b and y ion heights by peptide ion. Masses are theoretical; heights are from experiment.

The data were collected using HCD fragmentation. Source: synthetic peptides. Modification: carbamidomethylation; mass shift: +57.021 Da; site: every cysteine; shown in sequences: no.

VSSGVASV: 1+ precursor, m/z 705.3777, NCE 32
```text
118.086: 0.020 y1
187.108: 0.190 b2
205.118: 0.170 y2
274.140: 0.030 b3
276.155: 0.130 y3
331.161: 1.000 b4
375.224: 0.020 y4
430.230: 0.330 b5
432.245: 0.030 y5
501.267: 0.230 b6
519.277: 0.050 y6
588.299: 0.060 b7
606.309: 0.030 y7
```

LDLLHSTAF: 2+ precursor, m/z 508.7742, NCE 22
```text
166.086: 1.000 y1
229.118: 0.290 b2
237.123: 0.230 y2
342.202: 0.070 b3
390.716: 0.040 b7(2+)
394.719: 0.050 y7(2+)
425.203: 0.030 y4
426.235: 0.150 b8(2+)
455.286: 0.010 b4
562.262: 0.090 y5
592.345: 0.080 b5
675.346: 0.140 y6
679.377: 0.040 b6
780.425: 0.200 b7
788.430: 0.380 y7
851.462: 0.840 b8
903.457: 0.230 y8
```

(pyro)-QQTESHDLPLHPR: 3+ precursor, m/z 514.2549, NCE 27
```text
175.119: 0.080 y1
205.119: 0.230 y3(2+)
240.098: 0.600 b2
261.661: 0.020 y4(2+)
272.172: 0.750 y2
310.187: 0.960 y5(2+)
341.146: 0.290 b3
366.729: 0.600 y6(2+)
405.157: 0.040 b7(2+)
409.231: 0.830 y3
424.243: 0.080 y7(2+)
461.699: 0.060 b8(2+)
470.188: 0.060 b4
492.772: 0.390 y8(2+)
510.225: 0.100 b9(2+)
522.315: 0.430 y4
536.288: 0.880 y9(2+)
557.220: 0.020 b5
600.810: 0.430 y10(2+)
619.367: 0.980 y5
635.297: 0.120 b11(2+)
651.333: 1.000 y11(2+)
694.279: 0.040 b6
732.452: 0.090 y6
809.306: 0.590 b7
847.478: 0.110 y7
922.390: 0.570 b8
1019.443: 0.020 b9
1132.527: 0.140 b10
```

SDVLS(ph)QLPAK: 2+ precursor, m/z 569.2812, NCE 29
```text
147.113: 0.210 y1
203.066: 0.460 b2
218.150: 0.100 y2
302.135: 0.610 b3
315.203: 1.000 y3
415.219: 0.090 b4
418.717: 0.070 y7(2+)
428.287: 0.170 y4
468.252: 0.160 y8(2+)
556.345: 0.100 y5
723.344: 0.630 y6
836.428: 0.260 y7
935.496: 0.110 y8
```

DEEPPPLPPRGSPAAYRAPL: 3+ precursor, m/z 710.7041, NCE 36
```text
132.102: 0.060 y1
229.155: 0.140 y2
245.077: 0.390 b2
374.119: 0.070 b3
429.745: 0.020 y8(2+)
471.172: 0.020 b4
619.356: 0.040 y5
628.349: 0.040 y12(2+)
676.875: 0.670 y13(2+)
690.393: 0.030 y6
733.417: 0.090 y14(2+)
761.430: 0.030 y7
781.944: 1.000 y15(2+)
830.470: 0.720 y16(2+)
858.483: 0.030 y8
878.996: 0.510 y17(2+)
943.518: 0.040 y18(2+)
```

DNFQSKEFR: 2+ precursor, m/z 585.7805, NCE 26
```text
175.119: 0.125 y1
230.077: 0.575 b2
322.187: 0.725 y2
377.146: 0.225 b3
397.711: 0.075 y6(2+)
451.230: 0.250 y3
471.246: 0.737 y7(2+)
505.204: 0.075 b4
528.267: 1.000 y8(2+)
579.325: 0.200 y4
592.236: 0.075 b5
666.357: 0.675 y5
720.331: 0.025 b6
794.416: 0.488 y6
849.374: 0.312 b7
941.484: 0.188 y7
996.442: 0.050 b8
```

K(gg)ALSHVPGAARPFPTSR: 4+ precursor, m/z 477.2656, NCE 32
```text
175.119: 0.020 y1
326.182: 0.080 b5(2+)
386.212: 0.160 y11(3+)
427.266: 0.010 b3
460.251: 0.010 y4
501.778: 0.020 y9(2+)
514.298: 0.020 b4
530.288: 0.170 y10(2+)
555.306: 0.020 y16(3+)
578.815: 1.000 y11(2+)
628.349: 0.040 y12(2+)
651.357: 0.110 b5
696.878: 0.020 y13(2+)
704.373: 0.050 y6
740.394: 0.030 y14(2+)
750.426: 0.020 b6
796.936: 0.010 y15(2+)
```

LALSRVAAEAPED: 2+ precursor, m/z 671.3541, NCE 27
```text
185.128: 0.040 b2
263.087: 0.030 y2
360.140: 1.000 y3
431.177: 0.180 y4
456.269: 0.040 b9(2+)
491.788: 0.040 b10(2+)
540.314: 0.020 b11(2+)
541.346: 0.020 b5
631.257: 0.020 y6
640.414: 0.020 b6
711.451: 0.070 b7
782.488: 0.060 b8
911.531: 0.210 b9
982.568: 0.550 b10
1044.496: 0.010 y10
1157.580: 0.020 y11
```

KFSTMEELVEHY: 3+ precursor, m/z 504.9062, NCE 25
```text
182.081: 0.270 y1
274.129: 0.140 y4(2+)
276.171: 0.030 b2
298.149: 0.010 b5(2+)
319.140: 0.230 y2
330.671: 0.240 y5(2+)
362.670: 0.080 b6(2+)
363.203: 0.020 b3
395.193: 0.030 y6(2+)
427.192: 0.120 b7(2+)
448.183: 0.490 y3
459.714: 0.030 y7(2+)
464.250: 0.300 b4
483.734: 0.050 b8(2+)
547.251: 1.000 y4
595.291: 0.430 b5
660.335: 0.510 y5
724.333: 0.370 b6
789.378: 0.290 y6
853.376: 0.640 b7
918.420: 0.110 y7
966.460: 0.130 b8
```

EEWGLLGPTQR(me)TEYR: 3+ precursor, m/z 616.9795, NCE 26
```text
259.092: 0.100 b2
338.182: 0.050 y2
445.172: 0.010 b3
502.193: 0.030 b4
532.778: 0.140 y8(2+)
561.289: 1.000 y9(2+)
615.277: 0.030 b5
617.831: 0.920 y10(2+)
674.373: 0.230 y11(2+)
702.883: 0.690 y12(2+)
728.361: 0.020 b6
795.923: 0.500 y13(2+)
860.444: 0.010 y14(2+)
```

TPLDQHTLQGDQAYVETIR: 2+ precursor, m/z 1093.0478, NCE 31
```text
175.119: 0.380 y1
199.108: 0.090 b2
288.203: 0.090 y2
312.192: 0.090 b3
389.251: 0.320 y3
427.219: 0.280 b4
518.293: 0.280 y4
555.277: 0.270 b5
617.362: 0.210 y5
692.336: 0.370 b6
703.339: 0.050 b13(2+)
747.383: 0.030 y13(2+)
780.425: 0.230 y6
793.384: 0.270 b7
815.913: 0.270 y14(2+)
851.462: 0.200 y7
879.942: 0.110 y15(2+)
906.468: 0.170 b8
937.456: 0.220 y16(2+)
979.521: 0.640 y8
993.998: 0.110 y17(2+)
1034.526: 0.260 b9
1042.524: 0.150 y18(2+)
1091.548: 0.030 b10
1094.548: 0.160 y9
1151.569: 1.000 y10
1206.575: 0.150 b11
1279.628: 0.730 y11
1334.634: 0.040 b12
1392.712: 0.650 y12
1405.671: 0.050 b13
1493.759: 0.770 y13
1568.734: 0.070 b14
1630.818: 0.300 y14
1667.802: 0.040 b15
1758.877: 0.090 y15
1796.845: 0.030 b16
1873.904: 0.040 y16
1986.988: 0.030 y17
```